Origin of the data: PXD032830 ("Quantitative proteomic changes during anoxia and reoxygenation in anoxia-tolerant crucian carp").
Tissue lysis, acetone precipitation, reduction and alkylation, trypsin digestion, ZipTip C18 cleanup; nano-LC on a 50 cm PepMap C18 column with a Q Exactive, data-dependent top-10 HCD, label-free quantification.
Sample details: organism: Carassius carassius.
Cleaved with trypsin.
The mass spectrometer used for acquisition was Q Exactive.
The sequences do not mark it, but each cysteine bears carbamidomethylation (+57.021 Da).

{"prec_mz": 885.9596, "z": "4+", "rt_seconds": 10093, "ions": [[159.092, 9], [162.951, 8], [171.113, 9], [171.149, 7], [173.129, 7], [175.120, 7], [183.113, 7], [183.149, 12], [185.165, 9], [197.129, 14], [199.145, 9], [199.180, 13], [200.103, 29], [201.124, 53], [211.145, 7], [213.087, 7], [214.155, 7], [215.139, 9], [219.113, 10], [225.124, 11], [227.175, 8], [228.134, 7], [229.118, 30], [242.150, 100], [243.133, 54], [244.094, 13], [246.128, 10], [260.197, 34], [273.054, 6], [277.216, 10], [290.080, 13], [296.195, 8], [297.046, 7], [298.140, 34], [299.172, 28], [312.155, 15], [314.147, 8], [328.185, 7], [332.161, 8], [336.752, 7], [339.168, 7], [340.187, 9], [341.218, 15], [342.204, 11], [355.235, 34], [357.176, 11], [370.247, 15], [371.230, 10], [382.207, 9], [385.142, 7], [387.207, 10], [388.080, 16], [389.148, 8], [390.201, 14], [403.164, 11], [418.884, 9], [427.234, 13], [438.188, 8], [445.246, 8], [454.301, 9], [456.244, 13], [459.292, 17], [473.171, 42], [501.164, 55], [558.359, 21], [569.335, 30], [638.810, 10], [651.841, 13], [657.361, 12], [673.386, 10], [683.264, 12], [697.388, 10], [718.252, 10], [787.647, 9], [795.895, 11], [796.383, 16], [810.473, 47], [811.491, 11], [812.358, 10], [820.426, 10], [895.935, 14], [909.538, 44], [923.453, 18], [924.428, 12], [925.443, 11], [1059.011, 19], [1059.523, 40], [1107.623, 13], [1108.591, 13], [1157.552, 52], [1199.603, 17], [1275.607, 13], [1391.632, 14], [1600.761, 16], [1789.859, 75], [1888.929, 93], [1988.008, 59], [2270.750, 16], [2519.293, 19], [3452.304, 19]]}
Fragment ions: [(214.155, "a2"), (225.124, "b2-NH3"), (242.150, "b2"), (244.094, "internal DAG"), (260.197, "y2"), (299.172, "internal VAQ"), (328.185, "internal LVD"), (341.218, "internal QLV"), (342.204, "internal LVE"), (355.235, "b3"), (357.176, "internal DAGL"), (370.247, "y3-H2O"), (371.230, "y3-NH3"), (387.207, "internal CLL"), (389.148, "internal VEC"), (403.164, "internal ECL"), (454.301, "b4"), (456.244, "internal QLVD"), (459.292, "y4"), (558.359, "y5"), (569.335, "b5"), (673.386, "y6"), (697.388, "b7"), (795.895, "y14++"), (810.473, "b8"), (909.538, "b9"), (1059.011, "y19++"), (1275.607, "y11"), (1789.859, "y16"), (1888.929, "y17"), (1988.008, "y18")]
Assignment: LQLVDAGLVECLLEVVAQTVDSDRDEDVAQLK
Conf.: 99%
Monoisotopic mass: 3539.8029 Da
Mass error: +1.8 ppm
Bonds covered: 17 of 31